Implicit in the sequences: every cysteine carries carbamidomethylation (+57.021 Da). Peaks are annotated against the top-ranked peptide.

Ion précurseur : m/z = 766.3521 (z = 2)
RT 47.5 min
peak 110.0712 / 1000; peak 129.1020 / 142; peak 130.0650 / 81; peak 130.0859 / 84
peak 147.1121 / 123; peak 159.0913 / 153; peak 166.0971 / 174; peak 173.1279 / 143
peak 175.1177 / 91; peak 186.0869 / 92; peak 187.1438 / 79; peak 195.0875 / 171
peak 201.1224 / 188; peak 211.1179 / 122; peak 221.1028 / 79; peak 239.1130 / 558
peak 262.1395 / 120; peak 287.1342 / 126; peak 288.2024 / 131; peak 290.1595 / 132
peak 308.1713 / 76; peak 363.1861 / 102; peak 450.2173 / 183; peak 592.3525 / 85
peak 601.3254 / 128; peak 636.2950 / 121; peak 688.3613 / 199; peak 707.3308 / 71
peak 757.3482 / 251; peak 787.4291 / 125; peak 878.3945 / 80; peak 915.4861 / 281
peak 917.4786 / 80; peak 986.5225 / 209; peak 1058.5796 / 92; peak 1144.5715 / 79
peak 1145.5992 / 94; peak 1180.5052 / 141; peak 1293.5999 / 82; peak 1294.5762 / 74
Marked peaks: [(147.1121, "y1"), (262.1395, "y2"), (363.1861, "y3"), (450.2173, "y4"), (636.2950, "y5"), (707.3308, "y6"), (1180.5052, "y11"), (1293.5999, "y12"), (239.1130, "b2"), (129.1020, "y1-H2O"), (130.0859, "y1-NH3"), (221.1028, "b2-H2O"), (878.3945, "b9-H2O"), (211.1179, "a2"), (757.3482, "precursor-H2O++"), (110.0712, "Imm-H"), (159.0913, "Imm-W")]
Ranking:
* HTISADEAAWSTDK, probability 99%
PTMs: none
Calculated mass: 1530.6951 Da
Mass error: -3.5 ppm
Share of listed intensity explained: 54%
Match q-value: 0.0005
Measured neutral mass: 1530.690 Da
Stretches of unproven order: H1-T2, S4-A8
Apparently also in the isolation window: VTGQSAAGAVSPSEIR, charge 2, m/z 765.40; its peaks: y1 175.1177, b2 201.1224, y2 288.2024, y5 601.3254, y6 688.3613, y7 787.4291, y9 915.4861, y10 986.5225

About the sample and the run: The peptides result from digestion with trypsin. Measured on Q Exactive (HCD).